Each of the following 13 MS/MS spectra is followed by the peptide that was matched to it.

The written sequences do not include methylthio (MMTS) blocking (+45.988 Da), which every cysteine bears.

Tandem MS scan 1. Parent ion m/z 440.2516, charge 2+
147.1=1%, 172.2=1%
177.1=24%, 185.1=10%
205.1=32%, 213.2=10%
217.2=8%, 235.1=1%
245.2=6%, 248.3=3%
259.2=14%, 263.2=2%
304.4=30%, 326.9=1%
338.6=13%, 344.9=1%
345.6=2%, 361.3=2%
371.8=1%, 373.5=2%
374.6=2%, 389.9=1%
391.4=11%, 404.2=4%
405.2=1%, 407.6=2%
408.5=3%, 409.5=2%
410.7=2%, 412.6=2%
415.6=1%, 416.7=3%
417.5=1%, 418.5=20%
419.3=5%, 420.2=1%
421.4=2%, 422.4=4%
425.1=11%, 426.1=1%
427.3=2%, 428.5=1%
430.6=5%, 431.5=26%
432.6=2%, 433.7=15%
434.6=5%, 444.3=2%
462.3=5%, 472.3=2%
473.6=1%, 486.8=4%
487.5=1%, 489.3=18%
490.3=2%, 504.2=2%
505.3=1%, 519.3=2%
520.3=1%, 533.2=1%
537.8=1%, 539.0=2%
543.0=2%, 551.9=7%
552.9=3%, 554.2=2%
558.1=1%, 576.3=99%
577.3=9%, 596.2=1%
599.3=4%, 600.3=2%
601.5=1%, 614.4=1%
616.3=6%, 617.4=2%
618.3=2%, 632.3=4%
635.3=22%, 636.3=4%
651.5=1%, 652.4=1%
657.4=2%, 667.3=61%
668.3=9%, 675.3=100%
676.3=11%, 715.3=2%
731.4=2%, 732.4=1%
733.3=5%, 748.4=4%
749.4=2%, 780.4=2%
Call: GFVSAGLTK (confident, 99%)
Formula: C40H66N10O12 | Cleavages seen: 6 of 8 | Order taken from the database: G1-F2, G6-L7
Ions assigned:
177.1,a2
205.1,b2
245.2,y5(2+)
248.3,y2
304.4,b3
338.6,y7(2+)
391.4,b4
418.5,y4
419.3,y4+i
431.5,prec-H2O(2+)
462.3,b5
472.3,y5-NH3
489.3,y5
490.3,y5+i
576.3,y6
577.3,y6+i
632.3,b7
675.3,y7
676.3,y7+i
733.3,b8

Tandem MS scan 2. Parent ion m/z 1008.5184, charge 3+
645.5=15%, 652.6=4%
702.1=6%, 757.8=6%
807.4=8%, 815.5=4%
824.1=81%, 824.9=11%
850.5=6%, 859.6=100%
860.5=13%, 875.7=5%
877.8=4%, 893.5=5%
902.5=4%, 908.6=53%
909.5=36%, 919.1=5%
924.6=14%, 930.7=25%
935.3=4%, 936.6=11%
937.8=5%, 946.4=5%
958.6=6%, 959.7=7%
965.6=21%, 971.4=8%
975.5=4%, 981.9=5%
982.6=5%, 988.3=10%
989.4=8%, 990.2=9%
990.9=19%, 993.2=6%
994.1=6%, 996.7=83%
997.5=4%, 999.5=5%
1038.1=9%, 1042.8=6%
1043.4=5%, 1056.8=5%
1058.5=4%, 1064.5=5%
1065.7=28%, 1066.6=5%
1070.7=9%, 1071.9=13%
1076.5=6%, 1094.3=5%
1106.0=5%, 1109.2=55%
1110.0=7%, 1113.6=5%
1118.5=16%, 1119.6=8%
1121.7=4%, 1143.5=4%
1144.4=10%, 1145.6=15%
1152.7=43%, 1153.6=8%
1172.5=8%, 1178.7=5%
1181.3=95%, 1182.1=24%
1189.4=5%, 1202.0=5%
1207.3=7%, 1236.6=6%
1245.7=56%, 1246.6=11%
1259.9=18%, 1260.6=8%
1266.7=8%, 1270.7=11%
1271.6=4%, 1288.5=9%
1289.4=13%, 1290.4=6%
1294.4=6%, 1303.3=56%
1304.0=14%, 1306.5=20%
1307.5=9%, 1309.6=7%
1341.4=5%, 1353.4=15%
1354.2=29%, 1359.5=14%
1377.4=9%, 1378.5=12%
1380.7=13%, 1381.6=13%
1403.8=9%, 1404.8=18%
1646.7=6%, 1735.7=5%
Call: DTTTDEGSSLSLVAPFIGNPIPEVLWHK (confident, 99%)
Formula: C137H211N33O44 | Cleavages seen: 15 of 27 | Order taken from the database: D1-T2, L10-S11, P15-I17, G18-N19, P20-I21, P22-K28
Ions assigned:
645.5,y11(2+)
807.4,b8
824.1,y14(2+)
859.6,y15(2+)
908.6,y7
909.5,y7+i
936.6,y26(3+)
965.6,y17(2+)
1058.5,b21(2+)
1065.7,y19(2+)
1094.3,b11
1109.2,y20(2+)
1118.5,y9
1119.6,y9+i
1152.7,y21(2+)
1181.3,y22(2+)
1189.4,b12-H2O
1207.3,b12
1245.7,y23(2+)
1288.5,b13-H2O
1289.4,y11
1290.4,y11+i
1303.3,y24(2+)
1306.5,b13
1307.5,b13+i
1353.4,y25(2+)
1359.5,b14-H2O
1377.4,b14
1646.7,y14

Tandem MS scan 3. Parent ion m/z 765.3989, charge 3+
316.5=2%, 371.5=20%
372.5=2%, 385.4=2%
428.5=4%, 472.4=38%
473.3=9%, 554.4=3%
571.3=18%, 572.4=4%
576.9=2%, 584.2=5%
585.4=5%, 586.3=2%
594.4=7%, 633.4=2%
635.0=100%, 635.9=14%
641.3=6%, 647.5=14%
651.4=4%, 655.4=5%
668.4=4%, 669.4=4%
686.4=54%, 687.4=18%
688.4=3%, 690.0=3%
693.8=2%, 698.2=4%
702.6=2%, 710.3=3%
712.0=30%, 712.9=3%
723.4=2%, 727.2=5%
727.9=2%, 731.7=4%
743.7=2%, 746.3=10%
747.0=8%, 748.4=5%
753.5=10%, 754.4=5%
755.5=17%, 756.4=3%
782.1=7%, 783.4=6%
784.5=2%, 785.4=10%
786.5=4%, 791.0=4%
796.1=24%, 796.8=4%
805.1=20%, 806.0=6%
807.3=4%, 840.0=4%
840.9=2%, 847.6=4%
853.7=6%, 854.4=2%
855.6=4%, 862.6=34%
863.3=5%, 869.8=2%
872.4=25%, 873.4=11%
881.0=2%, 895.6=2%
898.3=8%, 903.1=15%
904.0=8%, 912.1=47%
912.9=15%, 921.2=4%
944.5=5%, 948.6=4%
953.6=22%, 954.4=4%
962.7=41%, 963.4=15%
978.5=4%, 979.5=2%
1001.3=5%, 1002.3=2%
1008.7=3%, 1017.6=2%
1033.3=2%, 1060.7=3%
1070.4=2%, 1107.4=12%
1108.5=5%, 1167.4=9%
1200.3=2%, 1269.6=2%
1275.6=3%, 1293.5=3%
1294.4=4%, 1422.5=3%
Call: IFEAAHVPIEWESVDVTPVR (confident, 99%)
Formula: C106H160N26O31 | Cleavages seen: 11 of 19 | Order taken from the database: I1-F2, E3-I9, P18-V19
Ions assigned:
472.4,y4
473.3,y4+i
571.3,y5
572.4,y5+i
594.4,y10(2+)
647.5,b11(2+)
668.4,y6-H2O
686.4,y6
687.4,y6+i
712.0,b12(2+)
746.3,b13-H2O(2+)
755.5,b13(2+)
785.4,y7
786.5,y7+i
796.1,b14-H2O(2+)
805.1,b14(2+)
862.6,b15(2+)
872.4,y8
873.4,y8+i
903.1,b16-H2O(2+)
912.1,b16(2+)
962.7,b17(2+)
978.5,b9
979.5,b9+i
1017.6,y18(2+)
1060.7,b19(2+)
1107.4,b10
1108.5,b10+i

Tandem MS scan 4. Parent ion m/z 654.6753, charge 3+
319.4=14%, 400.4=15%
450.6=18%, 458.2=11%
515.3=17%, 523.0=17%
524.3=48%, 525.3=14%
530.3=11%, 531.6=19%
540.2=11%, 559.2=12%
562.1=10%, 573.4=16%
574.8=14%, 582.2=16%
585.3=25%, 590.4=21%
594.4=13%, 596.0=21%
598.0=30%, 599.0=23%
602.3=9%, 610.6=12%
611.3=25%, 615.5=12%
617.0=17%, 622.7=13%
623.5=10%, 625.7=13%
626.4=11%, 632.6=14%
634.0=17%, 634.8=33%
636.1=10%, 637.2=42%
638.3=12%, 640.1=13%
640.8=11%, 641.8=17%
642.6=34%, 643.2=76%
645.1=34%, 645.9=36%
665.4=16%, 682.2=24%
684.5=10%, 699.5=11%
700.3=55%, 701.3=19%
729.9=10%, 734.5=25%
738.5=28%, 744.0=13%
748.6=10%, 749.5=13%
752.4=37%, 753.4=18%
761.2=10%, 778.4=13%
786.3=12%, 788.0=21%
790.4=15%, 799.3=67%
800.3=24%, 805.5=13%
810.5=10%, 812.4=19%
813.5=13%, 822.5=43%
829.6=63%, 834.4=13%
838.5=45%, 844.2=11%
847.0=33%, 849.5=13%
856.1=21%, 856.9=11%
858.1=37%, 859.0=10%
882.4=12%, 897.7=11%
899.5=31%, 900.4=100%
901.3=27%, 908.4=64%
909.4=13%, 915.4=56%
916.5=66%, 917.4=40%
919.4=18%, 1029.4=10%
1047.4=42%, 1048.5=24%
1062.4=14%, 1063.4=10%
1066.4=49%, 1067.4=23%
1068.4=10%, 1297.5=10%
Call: LRGPVAASYFTVDHEATK (confident, 99%)
Formula: C88H136N24O27 | Cleavages seen: 12 of 17 | Order taken from the database: L1-R2, G3-A6, H14-E15
Ions assigned:
458.2,b9(2+)
524.3,y9(2+)
585.3,y5
594.4,b6
665.4,b7
700.3,y6
701.3,y6+i
752.4,b8
753.4,b8+i
799.3,y7
800.3,y7+i
822.5,b15(2+)
847.0,y16(2+)
858.1,b16(2+)
882.4,y8-H2O
899.5,b17-H2O(2+)
900.4,y8
901.3,y8+i
908.4,b17(2+)
915.4,b9
1047.4,y9
1048.5,y9+i
1062.4,b10
1063.4,b10+i
1297.5,y11

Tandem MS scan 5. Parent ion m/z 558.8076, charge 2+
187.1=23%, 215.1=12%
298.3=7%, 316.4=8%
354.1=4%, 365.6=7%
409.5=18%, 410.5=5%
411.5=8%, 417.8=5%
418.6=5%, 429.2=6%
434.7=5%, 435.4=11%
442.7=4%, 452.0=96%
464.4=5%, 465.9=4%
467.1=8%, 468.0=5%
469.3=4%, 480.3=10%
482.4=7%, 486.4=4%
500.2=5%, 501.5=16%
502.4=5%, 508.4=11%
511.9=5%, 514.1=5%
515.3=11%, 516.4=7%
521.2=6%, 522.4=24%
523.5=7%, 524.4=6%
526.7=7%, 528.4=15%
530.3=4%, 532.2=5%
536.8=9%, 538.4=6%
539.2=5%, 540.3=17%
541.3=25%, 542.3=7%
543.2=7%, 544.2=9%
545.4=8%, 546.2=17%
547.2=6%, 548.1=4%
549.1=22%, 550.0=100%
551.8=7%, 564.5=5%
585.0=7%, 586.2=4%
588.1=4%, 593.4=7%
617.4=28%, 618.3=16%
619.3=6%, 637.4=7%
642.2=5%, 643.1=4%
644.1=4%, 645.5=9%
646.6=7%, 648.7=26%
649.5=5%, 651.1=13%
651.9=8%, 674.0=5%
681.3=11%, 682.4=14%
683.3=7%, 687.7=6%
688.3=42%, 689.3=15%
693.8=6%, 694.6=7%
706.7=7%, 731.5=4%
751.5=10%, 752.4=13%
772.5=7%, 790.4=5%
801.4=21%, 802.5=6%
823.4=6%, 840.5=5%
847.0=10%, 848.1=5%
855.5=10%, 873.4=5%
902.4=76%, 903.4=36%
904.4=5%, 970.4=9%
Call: TITLAHDAFK (confident, 99%)
Formula: C51H81N13O15 | Cleavages seen: 9 of 9 | Order taken from the database: none
Ions assigned:
187.1,a2
215.1,b2
429.2,b4
452.0,y8(2+)
480.3,y4
508.4,y9(2+)
550.0,prec-H2O(2+)
617.4,y5
637.4,b6
688.3,y6
689.3,y6+i
752.4,b7
801.4,y7
802.5,y7+i
823.4,b8
902.4,y8
903.4,y8+i
970.4,b9

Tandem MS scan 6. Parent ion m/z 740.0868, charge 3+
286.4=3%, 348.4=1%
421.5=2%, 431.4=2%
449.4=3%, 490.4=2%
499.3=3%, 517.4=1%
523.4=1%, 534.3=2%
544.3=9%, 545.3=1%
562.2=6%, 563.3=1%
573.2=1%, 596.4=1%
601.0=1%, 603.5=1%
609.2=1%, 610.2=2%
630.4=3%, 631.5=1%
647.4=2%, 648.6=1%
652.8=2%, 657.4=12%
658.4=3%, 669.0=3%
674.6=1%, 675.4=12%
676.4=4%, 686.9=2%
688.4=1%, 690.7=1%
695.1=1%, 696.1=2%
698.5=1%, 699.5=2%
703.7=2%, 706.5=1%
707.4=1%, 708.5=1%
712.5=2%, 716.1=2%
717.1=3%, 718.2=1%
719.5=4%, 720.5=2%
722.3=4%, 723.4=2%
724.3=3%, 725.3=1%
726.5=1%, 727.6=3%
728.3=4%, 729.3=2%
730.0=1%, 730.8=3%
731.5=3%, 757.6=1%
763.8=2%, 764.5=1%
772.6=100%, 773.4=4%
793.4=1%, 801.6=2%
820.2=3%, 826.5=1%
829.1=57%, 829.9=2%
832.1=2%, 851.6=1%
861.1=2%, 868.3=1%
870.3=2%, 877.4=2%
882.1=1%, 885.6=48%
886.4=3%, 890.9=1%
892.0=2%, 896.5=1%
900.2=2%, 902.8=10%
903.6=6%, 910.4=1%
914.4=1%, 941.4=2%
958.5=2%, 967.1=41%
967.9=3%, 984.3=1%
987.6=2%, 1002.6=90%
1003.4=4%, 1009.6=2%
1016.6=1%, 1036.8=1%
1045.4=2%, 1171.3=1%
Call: TLAYLLPAAIHIANQEPLNR (confident, 99%)
Formula: C101H164N28O28 | Cleavages seen: 7 of 19 | Order taken from the database: T1-L2, A8-E16, P17-R20
Ions assigned:
286.4,b3
449.4,b4
499.3,y4
544.3,b5-H2O
545.3,b5-H2O+i
657.4,b6-H2O
658.4,b6-H2O+i
669.0,y18(3+)
675.4,b6
676.4,b6+i
724.3,y13(2+)
772.6,b7 or y14(2+)
820.2,y15-H2O(2+)
829.1,y15(2+)
885.6,y16(2+)
967.1,y17(2+)
1002.6,y18(2+)

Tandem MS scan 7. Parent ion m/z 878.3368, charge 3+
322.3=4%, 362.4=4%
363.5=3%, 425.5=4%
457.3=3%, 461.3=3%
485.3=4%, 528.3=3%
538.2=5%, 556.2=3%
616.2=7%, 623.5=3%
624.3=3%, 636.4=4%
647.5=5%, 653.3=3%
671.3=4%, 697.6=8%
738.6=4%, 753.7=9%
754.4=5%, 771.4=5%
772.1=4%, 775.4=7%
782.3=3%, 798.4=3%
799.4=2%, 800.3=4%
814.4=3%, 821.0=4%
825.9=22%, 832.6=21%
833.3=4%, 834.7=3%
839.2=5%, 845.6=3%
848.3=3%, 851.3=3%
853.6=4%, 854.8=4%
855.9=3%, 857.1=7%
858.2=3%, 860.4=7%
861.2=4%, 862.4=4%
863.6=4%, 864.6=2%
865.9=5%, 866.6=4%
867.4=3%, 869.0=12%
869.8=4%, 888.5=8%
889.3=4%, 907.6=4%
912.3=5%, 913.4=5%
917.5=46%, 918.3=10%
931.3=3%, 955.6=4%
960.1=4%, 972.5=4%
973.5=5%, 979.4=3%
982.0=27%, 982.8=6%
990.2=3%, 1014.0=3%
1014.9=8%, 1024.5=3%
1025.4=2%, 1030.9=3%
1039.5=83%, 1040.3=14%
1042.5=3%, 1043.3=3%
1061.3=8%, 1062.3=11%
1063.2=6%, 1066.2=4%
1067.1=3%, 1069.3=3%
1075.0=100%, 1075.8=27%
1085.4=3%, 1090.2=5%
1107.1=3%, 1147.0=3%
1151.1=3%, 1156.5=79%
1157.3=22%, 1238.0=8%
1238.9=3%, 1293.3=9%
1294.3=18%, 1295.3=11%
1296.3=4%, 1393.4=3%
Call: TGYYADEGLNCEVFHYCQDSAR (probable, 90%)
Formula: C111H157N29O38S4 | Cleavages seen: 7 of 21 | Order taken from the database: T1-G2, G8-L9, N10-R22
Ions assigned:
485.3,b4
556.2,b5
671.3,b6
800.3,b7
825.9,y20(3+)
832.6,y13(2+)
917.5,y15(2+)
982.0,y16(2+)
1039.5,y17(2+)
1075.0,y18(2+)
1156.5,y19(2+)

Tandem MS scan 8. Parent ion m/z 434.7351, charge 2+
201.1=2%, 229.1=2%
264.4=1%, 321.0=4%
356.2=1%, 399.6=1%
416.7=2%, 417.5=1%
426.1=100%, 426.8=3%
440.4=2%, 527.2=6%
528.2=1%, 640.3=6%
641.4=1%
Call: EVISGHAR (probable, 90%)
Formula: C36H61N13O12 | Cleavages seen: 3 of 7 | Order taken from the database: E1-V2, G5-R8
Ions assigned:
321.0,y6(2+)
426.1,prec-H2O(2+)
440.4,y4
527.2,y5
528.2,y5+i
640.3,y6
641.4,y6+i

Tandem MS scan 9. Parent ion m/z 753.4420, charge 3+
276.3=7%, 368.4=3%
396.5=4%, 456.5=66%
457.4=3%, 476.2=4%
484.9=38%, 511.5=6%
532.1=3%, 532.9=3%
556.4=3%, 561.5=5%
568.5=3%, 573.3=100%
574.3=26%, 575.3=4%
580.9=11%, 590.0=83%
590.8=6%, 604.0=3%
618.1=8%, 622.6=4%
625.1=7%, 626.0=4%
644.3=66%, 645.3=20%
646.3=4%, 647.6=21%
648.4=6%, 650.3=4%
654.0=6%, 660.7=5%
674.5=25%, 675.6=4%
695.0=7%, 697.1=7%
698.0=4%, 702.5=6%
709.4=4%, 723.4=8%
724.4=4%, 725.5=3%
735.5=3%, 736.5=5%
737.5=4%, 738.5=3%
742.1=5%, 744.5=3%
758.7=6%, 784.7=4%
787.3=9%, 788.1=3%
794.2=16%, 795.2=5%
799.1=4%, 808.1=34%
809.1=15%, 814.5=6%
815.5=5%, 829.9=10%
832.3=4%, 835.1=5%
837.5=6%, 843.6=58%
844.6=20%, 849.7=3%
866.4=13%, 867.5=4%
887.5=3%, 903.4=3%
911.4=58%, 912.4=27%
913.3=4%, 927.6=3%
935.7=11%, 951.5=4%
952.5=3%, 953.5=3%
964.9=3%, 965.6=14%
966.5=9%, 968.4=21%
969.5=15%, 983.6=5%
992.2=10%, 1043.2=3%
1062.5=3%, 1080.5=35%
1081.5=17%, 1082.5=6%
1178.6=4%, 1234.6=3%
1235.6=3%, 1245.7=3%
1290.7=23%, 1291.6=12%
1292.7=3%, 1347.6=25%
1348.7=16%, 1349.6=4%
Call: KLGIIDLLVDPLGPGLAPAETR (confident, 99%)
Formula: C103H176N26O30 | Cleavages seen: 11 of 21 | Order taken from the database: K1-L8, P11-L12, G15-L16, T21-R22
Ions assigned:
456.5,y9(2+)
476.2,y4
484.9,y10(2+)
573.3,y5
574.3,y5+i
590.0,y12(2+)
644.3,y6
645.3,y6+i
647.6,y13(2+)
674.5,b13(2+)
808.1,b16(2+)
814.5,y8
843.6,b17(2+)
866.4,b8
911.4,y9
912.4,y9+i
927.6,b19(2+)
965.6,b9
966.5,b9+i
968.4,y10
969.5,y10+i
992.2,b20(2+)
1062.5,b10-H2O
1080.5,b10
1178.6,y12
1290.7,b12
1291.6,b12+i
1347.6,b13
1348.7,b13+i

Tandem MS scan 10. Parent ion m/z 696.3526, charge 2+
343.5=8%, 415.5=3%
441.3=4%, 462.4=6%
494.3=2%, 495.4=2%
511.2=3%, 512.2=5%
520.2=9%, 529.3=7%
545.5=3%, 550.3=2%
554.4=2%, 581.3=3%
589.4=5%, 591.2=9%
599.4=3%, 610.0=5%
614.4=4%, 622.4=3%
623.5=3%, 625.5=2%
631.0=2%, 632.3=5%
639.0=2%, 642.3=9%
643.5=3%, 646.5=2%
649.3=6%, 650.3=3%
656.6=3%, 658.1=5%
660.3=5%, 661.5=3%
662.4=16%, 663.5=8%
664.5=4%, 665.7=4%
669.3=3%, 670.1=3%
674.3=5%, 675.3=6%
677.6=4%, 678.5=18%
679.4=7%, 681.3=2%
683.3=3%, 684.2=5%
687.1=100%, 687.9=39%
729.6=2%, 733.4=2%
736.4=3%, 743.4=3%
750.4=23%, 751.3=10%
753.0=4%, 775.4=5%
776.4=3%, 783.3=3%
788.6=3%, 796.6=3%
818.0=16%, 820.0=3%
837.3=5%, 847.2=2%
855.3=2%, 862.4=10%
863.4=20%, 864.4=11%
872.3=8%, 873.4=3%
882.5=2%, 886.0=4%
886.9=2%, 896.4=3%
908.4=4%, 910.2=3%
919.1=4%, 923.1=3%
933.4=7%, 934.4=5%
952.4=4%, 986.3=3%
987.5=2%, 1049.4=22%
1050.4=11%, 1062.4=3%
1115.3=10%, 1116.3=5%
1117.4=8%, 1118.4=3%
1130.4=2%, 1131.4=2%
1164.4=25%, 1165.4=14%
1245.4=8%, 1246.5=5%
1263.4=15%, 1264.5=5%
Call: KVDWLTENMQK (confident, 99%)
Formula: C61H98N16O19S | Cleavages seen: 9 of 10 | Order taken from the database: Q10-K11
Ions assigned:
511.2,b4-H2O
512.2,b4-NH3
520.2,y4
529.3,b4
642.3,b5
643.5,b5+i
687.1,prec-H2O(2+)
743.4,b6
750.4,y6
751.3,y6+i
855.3,b7-NH3
863.4,y7
864.4,y7+i
872.3,b7
873.4,b7+i
986.3,b8
987.5,b8+i
1049.4,y8
1050.4,y8+i
1117.4,b9
1118.4,b9+i
1164.4,y9
1165.4,y9+i
1263.4,y10
1264.5,y10+i

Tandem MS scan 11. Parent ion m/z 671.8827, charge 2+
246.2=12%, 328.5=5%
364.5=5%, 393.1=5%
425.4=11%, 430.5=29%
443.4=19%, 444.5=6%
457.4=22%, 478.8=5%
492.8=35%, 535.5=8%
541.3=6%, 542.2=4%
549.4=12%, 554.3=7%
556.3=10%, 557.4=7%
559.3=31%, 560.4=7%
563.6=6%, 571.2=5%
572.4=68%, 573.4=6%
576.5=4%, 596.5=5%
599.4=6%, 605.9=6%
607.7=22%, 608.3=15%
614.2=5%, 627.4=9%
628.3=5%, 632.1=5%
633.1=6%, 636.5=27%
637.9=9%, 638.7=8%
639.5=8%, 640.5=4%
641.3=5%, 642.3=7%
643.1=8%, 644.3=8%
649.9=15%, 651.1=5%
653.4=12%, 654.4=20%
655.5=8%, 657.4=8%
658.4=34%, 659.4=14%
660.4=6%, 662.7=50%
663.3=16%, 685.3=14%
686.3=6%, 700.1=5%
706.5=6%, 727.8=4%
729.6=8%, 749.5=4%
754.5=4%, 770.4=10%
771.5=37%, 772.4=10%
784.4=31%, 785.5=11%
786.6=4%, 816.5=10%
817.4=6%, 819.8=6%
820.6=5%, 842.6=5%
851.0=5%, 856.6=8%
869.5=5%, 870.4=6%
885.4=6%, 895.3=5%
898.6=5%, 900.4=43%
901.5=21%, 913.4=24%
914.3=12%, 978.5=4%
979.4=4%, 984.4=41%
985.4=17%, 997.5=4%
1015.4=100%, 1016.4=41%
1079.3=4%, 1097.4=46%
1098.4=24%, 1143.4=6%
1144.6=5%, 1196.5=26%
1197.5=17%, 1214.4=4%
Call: AGAKDELVEAIVK (confident, 99%)
Formula: C59H103N15O20 | Cleavages seen: 10 of 12 | Order taken from the database: G2-K4
Ions assigned:
246.2,y2
430.5,y4
443.4,b5
444.5,b5+i
457.4,b9(2+)
492.8,b10(2+)
541.3,y5-H2O
549.4,b11(2+)
554.3,b6-H2O
559.3,y5
560.4,y5+i
572.4,y10(2+) or b6
636.5,y12(2+)
641.3,y6-NH3
658.4,y6
659.4,y6+i
662.7,prec-H2O(2+)
685.3,b7
686.3,b7+i
771.5,y7
772.4,y7+i
784.4,b8
785.5,b8+i
900.4,y8
901.5,y8+i
913.4,b9
914.3,b9+i
984.4,b10
985.4,b10+i
997.5,y9-H2O
1015.4,y9
1016.4,y9+i
1097.4,b11
1098.4,b11+i
1196.5,b12
1197.5,b12+i

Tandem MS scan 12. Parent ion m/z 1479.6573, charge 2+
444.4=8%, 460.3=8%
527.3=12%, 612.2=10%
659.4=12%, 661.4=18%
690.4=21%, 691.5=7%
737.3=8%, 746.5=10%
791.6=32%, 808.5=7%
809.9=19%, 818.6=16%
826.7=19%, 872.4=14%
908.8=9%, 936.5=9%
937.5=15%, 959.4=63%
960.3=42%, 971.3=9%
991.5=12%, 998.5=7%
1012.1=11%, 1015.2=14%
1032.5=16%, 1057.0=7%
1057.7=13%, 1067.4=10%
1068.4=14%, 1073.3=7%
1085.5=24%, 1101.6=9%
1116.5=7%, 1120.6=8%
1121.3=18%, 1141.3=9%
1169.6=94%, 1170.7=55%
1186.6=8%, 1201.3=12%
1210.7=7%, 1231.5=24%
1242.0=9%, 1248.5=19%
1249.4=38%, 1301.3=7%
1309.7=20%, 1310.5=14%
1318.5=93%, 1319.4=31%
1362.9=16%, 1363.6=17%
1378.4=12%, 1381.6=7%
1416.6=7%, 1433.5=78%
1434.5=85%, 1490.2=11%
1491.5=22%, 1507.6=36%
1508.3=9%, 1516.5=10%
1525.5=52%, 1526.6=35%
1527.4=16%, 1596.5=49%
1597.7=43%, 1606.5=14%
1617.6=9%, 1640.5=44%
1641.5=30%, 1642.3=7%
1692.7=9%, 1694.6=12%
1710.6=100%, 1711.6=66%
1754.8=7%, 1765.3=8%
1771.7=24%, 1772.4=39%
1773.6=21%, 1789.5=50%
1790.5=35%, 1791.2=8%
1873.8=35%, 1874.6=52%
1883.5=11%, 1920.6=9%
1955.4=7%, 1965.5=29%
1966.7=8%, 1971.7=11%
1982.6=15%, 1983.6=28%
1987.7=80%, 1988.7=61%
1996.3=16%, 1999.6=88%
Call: AYIESLMYNYNYDCPLPATYPWPK (confident, 99%)
Formula: C139H192N28O38S3 | Cleavages seen: 11 of 23 | Order taken from the database: A1-L6, M7-Y8, P15-L16, P17-T19, P21-K24
Ions assigned:
527.3,y4
659.4,b6-H2O
690.4,y5
691.5,y5+i
937.5,y15(2+)
959.4,y8
960.3,y8+i
971.3,b8
1067.4,b9-H2O
1068.4,b9-NH3
1085.5,b9
1141.3,y18(2+)
1169.6,y10
1170.7,y10+i
1231.5,b10-NH3
1248.5,b10
1301.3,y11-NH3
1318.5,y11
1319.4,y11+i
1416.6,y12-NH3
1433.5,y12
1434.5,y12+i
1525.5,b12
1526.6,b12+i
1596.5,y13
1597.7,y13+i
1640.5,b13
1641.5,b13+i
1692.7,y14-H2O
1710.6,y14
1711.6,y14+i
1789.5,b14
1790.5,b14+i
1873.8,y15
1982.6,b16-NH3
1987.7,y16
1988.7,y16+i
1999.6,b16

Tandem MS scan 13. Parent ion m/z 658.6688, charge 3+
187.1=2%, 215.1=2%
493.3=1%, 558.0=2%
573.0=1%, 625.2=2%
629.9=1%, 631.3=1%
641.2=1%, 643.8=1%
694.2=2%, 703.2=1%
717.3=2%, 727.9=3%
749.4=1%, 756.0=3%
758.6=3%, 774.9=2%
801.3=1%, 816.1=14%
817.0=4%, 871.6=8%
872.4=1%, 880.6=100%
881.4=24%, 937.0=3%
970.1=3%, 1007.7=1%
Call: TLEDEELERDIEELIK (confident, 99%)
Formula: C84H140N20O34 | Cleavages seen: 5 of 15 | Order taken from the database: E6-K16
Ions assigned:
215.1,b2
694.2,y11(2+)
727.9,b12-H2O(2+)
758.6,y12(2+)
816.1,y13(2+)
871.6,y14-H2O(2+)
880.6,y14(2+)
937.0,y15(2+)

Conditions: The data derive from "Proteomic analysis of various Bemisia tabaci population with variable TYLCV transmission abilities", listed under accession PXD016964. The sample derives from Bemisia tabaci. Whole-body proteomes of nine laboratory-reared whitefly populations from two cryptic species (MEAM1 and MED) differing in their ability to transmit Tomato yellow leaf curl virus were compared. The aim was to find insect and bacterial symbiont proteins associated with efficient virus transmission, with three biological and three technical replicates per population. Conditions of this sample: material: whole adult insects; medium: cotton seedlings. The digest was prepared with trypsin. Source instrument: LTQ Orbitrap Velos. Fragment masses are of low resolution, good to about 0.5 m/z.